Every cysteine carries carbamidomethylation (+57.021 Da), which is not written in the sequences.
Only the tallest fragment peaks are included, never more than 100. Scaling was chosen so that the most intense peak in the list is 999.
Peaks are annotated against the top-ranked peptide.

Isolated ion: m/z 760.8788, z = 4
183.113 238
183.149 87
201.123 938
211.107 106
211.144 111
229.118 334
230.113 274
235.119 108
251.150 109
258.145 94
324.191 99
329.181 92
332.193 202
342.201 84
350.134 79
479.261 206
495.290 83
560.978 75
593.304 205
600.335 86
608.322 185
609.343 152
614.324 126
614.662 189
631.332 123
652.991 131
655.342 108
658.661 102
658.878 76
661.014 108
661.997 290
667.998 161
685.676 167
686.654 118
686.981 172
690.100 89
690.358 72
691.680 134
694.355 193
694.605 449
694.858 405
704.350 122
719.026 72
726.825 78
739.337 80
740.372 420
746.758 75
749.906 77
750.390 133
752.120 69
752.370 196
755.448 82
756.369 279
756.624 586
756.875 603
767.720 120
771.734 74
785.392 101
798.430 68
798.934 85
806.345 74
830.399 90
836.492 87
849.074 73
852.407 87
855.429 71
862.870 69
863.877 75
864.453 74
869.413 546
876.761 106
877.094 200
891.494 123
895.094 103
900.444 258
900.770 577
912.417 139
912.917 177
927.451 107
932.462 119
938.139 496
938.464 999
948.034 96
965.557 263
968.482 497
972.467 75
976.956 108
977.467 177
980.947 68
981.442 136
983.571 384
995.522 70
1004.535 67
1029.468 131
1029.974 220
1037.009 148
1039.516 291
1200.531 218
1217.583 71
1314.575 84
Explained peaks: {"332.19": "y3 +GQK", "479.26": "y4 +F", "593.30": "y5 +N", "740.37": "y6 +F", "869.41": "y7 +E", "968.48": "y8 +V", "1039.52": "y9 +A", "1314.58": "y11 +N[+0.9840]C", "806.35": "y13^2 +CH", "862.87": "y14^2 +L", "912.42": "y15^2 +V", "980.95": "y16^2 +H", "1029.47": "y17^2 +P", "686.65": "y17^3", "876.76": "y22^3", "900.44": "y23^3 +A", "938.14": "y24^3 +L", "229.12": "b2 +EV", "342.20": "b3 +L", "836.49": "b8", "983.57": "b9 +F", "609.34": "b11^2 +PH", "658.88": "b12^2 +V", "614.66": "b16^3", "668.00": "b17^3 +C", "1037.01": "b18^2 +A", "691.68": "b18^3", "767.72": "b20^3 +VE", "258.15": "y2-NH3", "211.11": "b2-H2O", "324.19": "b3-H2O", "965.56": "b9-H2O", "600.34": "b11-H2O^2", "201.12": "a2", "756.37": "parent-H2O^4", "756.62": "parent-NH3^4", "183.15": "int(PL-CO)", "211.14": "int(PL)", "235.12": "int(PH)", "756.88": "parent-NH3^4 M+1", "877.09": "y22^3 M+1", "912.92": "y15^2 M+1", "981.44": "y16^2 M+1", "1029.97": "y17^2 M+1"}
Proposed peptides:
* EVLAGRPLFPHVLCHN[+0.9840]CAVEFNFGQK (confidence 99%)
Precursor error: +0.4 ppm | Protein match: Heterogeneous nuclear ribonucleoprotein U (HNRNPU, Q00839) | Protein's organism: Homo sapiens | Neutral mass: 3039.486 Da

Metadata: Taxon: Homo sapiens. The digest was prepared with trypsin. Fragmentation method: HCD.